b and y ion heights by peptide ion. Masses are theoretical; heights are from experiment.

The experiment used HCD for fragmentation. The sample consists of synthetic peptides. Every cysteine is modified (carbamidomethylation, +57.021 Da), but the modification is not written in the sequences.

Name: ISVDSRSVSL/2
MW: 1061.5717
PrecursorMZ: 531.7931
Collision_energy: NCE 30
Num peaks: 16
132.1019 130 y1
201.1234 490 b2
219.1339 350 y2
373.1956 30 b7++
415.2187 40 b4
422.7298 20 b8++
431.7351 60 y8++
561.3355 40 y5
648.3675 330 y6
658.3519 20 b6
745.3839 70 b7
763.3945 729 y7
844.4523 280 b8
862.4629 759 y8
931.4843 140 b9
949.4949 999 y9

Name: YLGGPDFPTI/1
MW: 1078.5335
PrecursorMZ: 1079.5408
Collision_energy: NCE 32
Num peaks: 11
233.1496 130 y2
277.1547 100 b2
330.2024 999 y3
334.1761 60 b3
391.1976 70 b4
477.2708 250 y4
603.2773 170 b6
689.3505 170 y6
746.3719 70 y7
750.3457 280 b7
803.3934 40 y8

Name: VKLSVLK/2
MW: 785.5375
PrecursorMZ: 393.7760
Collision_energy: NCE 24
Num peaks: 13
147.1128 140 y1
228.1707 140 b2
260.1969 90 y2
320.7232 40 b6++
341.2547 30 b3
344.2418 330 y6++
359.2653 30 y3
428.2867 10 b4
446.2973 140 y4
527.3552 30 b5
559.3813 999 y5
640.4392 60 b6
687.4763 290 y6

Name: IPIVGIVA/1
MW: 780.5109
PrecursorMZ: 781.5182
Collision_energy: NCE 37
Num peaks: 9
189.1234 90 y2
211.1441 679 b2
324.2282 420 b3
423.2966 290 b4
458.2973 60 y5
480.3181 999 b5
593.4021 380 b6
668.4341 100 y7
692.4705 90 b7